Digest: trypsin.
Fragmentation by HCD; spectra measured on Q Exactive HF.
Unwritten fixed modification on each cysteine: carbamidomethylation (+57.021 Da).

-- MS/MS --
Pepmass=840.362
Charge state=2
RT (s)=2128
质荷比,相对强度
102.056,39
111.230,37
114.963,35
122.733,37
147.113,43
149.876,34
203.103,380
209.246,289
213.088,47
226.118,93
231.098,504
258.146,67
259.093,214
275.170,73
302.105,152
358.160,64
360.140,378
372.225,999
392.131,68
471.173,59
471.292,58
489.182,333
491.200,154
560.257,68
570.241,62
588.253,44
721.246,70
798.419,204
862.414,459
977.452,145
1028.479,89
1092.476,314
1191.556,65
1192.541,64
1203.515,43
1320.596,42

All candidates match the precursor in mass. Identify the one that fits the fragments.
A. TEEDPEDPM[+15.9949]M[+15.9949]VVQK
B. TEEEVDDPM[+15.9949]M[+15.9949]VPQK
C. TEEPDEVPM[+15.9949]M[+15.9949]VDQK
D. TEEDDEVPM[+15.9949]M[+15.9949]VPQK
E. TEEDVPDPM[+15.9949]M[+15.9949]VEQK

B

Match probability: 0.99
Assigned peaks: y1 147.113, y2 275.170, y3 372.225, y4 471.292, y7 862.414, y8 977.452, y9 1092.476, y10 1191.556, y11 1320.596, b2 231.098, b3 360.140, b4 489.182, b5 588.253, y2-NH3 258.146, y7-CH4SO 798.419, y9-CH4SO 1028.479, b2-H2O 213.088, b4-H2O 471.173, b5-H2O 570.241, a2 203.103, a5 560.257, internal PQ 226.118, internal EE 259.093, internal EEV 358.160, internal PM[+15.9949]M[+15.9949] 392.131, internal PM[+15.9949]M[+15.9949]V 491.200, imm. E 102.056